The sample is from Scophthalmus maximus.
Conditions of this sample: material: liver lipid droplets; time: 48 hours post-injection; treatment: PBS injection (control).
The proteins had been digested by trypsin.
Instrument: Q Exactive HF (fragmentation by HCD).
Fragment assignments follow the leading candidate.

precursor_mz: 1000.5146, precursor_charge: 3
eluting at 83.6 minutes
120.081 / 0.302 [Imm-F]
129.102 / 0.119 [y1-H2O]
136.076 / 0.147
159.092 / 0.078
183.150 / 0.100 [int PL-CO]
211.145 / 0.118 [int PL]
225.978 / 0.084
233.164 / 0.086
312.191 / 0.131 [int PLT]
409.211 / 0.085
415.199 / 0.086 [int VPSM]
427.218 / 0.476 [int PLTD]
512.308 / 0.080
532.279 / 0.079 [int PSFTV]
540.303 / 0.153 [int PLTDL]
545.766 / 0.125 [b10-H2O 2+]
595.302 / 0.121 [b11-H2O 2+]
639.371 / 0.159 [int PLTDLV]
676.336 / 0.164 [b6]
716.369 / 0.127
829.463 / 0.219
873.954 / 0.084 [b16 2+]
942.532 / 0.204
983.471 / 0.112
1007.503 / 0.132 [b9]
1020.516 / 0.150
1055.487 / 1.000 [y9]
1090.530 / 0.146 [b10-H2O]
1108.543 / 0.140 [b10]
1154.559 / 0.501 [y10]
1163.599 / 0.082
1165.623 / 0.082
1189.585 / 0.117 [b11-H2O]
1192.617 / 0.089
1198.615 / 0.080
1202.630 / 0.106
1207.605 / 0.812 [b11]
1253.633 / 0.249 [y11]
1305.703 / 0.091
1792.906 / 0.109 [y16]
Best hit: KAEM[+15.9949]VTPSFTVPLTDLVVPSMVFSMEK - 90%
Monoisotopic mass: 2998.5105 Da; Precursor mass error: +3.8 ppm; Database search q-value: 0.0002; Measured neutral mass: 2998.522 Da